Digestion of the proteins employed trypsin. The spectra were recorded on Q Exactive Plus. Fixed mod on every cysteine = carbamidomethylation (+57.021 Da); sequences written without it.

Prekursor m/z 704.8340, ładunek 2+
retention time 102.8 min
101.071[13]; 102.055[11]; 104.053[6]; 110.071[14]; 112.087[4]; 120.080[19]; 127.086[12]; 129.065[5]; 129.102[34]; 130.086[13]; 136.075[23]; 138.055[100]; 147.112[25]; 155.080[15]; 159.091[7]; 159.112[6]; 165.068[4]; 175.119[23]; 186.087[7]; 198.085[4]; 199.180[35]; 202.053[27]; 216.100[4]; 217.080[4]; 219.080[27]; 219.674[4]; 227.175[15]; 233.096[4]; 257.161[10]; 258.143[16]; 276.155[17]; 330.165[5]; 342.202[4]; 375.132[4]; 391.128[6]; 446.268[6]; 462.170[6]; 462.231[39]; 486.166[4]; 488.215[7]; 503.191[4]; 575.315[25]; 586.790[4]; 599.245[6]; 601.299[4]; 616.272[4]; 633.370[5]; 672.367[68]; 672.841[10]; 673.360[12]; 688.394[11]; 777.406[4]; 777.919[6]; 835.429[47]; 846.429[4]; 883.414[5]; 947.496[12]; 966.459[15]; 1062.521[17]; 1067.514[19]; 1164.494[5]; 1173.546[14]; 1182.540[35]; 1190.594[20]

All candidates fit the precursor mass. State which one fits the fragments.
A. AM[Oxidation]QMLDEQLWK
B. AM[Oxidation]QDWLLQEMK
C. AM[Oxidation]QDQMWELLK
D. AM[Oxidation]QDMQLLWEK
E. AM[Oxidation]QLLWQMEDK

It's D: AM[Oxidation]QDMQLLWEK. A count of matched b and y ions gives 5 for A, 6 for B, 7 for C, 10 for D and 4 for E.

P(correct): 99%
Peak labels: 147.112 (y1) | 276.155 (y2) | 462.231 (y3) | 575.315 (y4) | 688.394 (y5) | 947.496 (y7) | 1062.521 (y8) | 1190.594 (y9) | 219.080 (b2) | 462.170 (b4) | 129.102 (y1-H2O) | 130.086 (y1-NH3) | 258.143 (y2-H2O) | 1173.546 (y9-NH3) | 586.790 (y9-H2O^2+) | 155.080 (b2-CH4SO) | 375.132 (int QDM) | 391.128 (int M[Oxidation]QD) | 488.215 (int DMQL) | 503.191 (int QDMQ) | 101.071 (immonium Q) | 102.055 (immonium E) | 104.053 (immonium M) | 159.091 (immonium W)
Another precursor seems to contribute: ILDTMYPELSAR, charge 2, m/z 704.86; its peaks: 175.119 (y1) | 227.175 (b2) | 342.202 (b3) | 446.268 (y4) | 672.367 (y6) | 835.429 (y7) | 1067.514 (y9) | 1182.540 (y10)